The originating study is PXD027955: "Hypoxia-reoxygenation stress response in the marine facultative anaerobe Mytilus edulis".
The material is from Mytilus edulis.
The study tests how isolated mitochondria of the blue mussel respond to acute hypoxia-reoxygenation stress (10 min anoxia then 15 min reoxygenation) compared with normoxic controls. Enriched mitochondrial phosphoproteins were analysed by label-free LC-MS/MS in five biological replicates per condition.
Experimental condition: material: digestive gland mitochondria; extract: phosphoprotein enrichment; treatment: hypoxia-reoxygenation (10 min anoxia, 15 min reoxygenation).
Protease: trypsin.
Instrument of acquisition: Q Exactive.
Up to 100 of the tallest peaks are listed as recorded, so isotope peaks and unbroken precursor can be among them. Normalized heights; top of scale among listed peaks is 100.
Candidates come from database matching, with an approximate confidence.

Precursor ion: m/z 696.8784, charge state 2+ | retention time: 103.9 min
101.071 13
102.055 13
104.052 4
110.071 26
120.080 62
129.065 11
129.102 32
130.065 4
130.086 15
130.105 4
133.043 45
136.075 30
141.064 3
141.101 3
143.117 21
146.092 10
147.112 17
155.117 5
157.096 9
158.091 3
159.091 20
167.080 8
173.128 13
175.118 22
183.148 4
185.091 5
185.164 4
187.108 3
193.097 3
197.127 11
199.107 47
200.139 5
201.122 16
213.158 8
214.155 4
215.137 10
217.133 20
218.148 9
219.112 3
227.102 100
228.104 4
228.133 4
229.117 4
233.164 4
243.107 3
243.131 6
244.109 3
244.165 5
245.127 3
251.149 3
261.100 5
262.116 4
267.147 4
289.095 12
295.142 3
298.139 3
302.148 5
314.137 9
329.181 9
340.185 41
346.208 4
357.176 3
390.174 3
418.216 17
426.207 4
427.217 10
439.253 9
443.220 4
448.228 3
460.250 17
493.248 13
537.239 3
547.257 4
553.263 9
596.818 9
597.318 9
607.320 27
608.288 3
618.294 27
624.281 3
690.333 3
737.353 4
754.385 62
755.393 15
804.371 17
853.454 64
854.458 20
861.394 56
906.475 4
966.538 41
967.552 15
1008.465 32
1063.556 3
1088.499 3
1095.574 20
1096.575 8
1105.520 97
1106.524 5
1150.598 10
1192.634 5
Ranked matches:
#1 LSPEIVFFNQAK: confident
Modifications: none
Theoretical neutral mass: 1391.7449 Da
Precursor error: -1.9 ppm
Intensity explained: 40%
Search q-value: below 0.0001
Neutral mass: 1391.742 Da
Order taken from the database: L1-S2
Assignments: [(101.07, "Imm-Q"), (102.06, "Imm-E"), (120.08, "Imm-F"), (129.10, "y1-H2O"), (130.09, "y1-NH3"), (130.11, "y1-H2O iso1"), (147.11, "y1"), (173.13, "a2"), (200.14, "y2-H2O"), (201.12, "b2"), (218.15, "y2"), (329.18, "y3-NH3"), (340.19, "internal-PEI"), (346.21, "y3"), (390.17, "internal-FNQ"), (427.22, "b4"), (439.25, "internal-PEIV"), (443.22, "y4-NH3"), (460.25, "y4"), (596.82, "y10++"), (597.32, "y10++ iso1"), (607.32, "y5"), (737.35, "y6-NH3"), (754.39, "y6"), (755.39, "y6 iso1"), (853.45, "y7"), (854.46, "y7 iso1"), (966.54, "y8"), (1095.57, "y9"), (1096.58, "y9 iso1"), (1192.63, "y10")]